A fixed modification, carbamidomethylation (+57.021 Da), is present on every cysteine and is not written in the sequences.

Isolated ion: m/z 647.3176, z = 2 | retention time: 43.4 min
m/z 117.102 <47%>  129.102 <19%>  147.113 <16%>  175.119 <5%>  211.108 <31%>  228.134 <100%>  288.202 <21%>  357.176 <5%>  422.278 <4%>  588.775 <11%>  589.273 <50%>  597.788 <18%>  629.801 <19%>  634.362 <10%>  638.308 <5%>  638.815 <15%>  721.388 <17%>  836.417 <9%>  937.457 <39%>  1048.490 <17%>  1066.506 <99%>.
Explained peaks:
147.113: y1
422.278: y3
634.362: y5
721.388: y6
836.417: y7
937.457: y8
1066.506: y9
597.788: y10++
228.134: b2
357.176: b3
129.102: y1-H2O
1048.490: y9-H2O
588.775: y10-H2O++
589.273: y10-NH3++
211.108: b2-NH3
638.308: precursor-H2O++
638.815: precursor-NH3++
Best hit: VQETDSPDKFK
How sure: 99%
Modifications: none | Monoisotopic mass: 1292.6248 Da | Precursor mass error: -3.2 ppm | Intensity explained: 84% | Protein: Large ribosomal subunit assembly factor BipA (typA, Q88CY5) | Position in protein: 347-357 | Order taken from the database: P7-D8, K9-F10

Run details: Organism of origin: Pseudomonas putida KT2440. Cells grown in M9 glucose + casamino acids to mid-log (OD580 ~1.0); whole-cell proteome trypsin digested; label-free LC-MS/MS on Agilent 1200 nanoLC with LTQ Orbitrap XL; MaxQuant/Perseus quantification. Experimental condition: strain: PaW85 (KT2440 isogenic); material: whole cells; genotype: wild type; medium: M9 glucose + casamino acids; time: mid-log phase. Proteolysis: trypsin. Tandem mass spectra were obtained on LTQ Orbitrap XL.